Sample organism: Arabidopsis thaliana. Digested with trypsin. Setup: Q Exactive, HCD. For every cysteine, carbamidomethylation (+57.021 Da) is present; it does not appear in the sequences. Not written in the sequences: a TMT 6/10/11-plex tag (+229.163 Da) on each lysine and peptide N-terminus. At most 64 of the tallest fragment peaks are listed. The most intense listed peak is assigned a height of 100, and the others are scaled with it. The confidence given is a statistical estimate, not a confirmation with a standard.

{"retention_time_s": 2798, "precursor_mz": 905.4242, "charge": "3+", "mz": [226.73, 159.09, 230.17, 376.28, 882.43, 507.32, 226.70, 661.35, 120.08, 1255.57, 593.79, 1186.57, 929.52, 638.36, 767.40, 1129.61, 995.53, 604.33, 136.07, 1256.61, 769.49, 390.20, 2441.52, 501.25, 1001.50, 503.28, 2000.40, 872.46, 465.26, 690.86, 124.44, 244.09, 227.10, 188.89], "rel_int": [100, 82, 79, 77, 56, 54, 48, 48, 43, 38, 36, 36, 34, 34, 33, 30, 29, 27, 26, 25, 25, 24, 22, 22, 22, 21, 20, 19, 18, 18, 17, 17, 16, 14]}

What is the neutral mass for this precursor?
Evaluating 3 × (m/z − 1.00728) gives 2713.251 Da.

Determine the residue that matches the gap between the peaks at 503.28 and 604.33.
The difference is 101.05, which corresponds to threonine (T), residue mass 101.05.

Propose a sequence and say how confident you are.
CITGPNENASWEMLDEMMK - 99%

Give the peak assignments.
159.09 (imm. W), 230.17 (tag ion), 244.09 (internal-NE), 376.28 (y1+), 390.20 (b1+), 503.28 (b2+), 507.32 (y2+), 604.33 (b3+), 638.36 (y3+), 661.35 (b4+), 767.40 (y4+), 872.46 (b6+), 882.43 (y5+), 995.53 (y6+), 1001.50 (b7+), 1186.57 (b9+), 1255.57 (y8+), 1256.61 (b10-NH3+)

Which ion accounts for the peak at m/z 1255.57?
The m/z 1255.57 peak is y8+, meaning the last 8 residues (EMLDEMMK), charge 1+.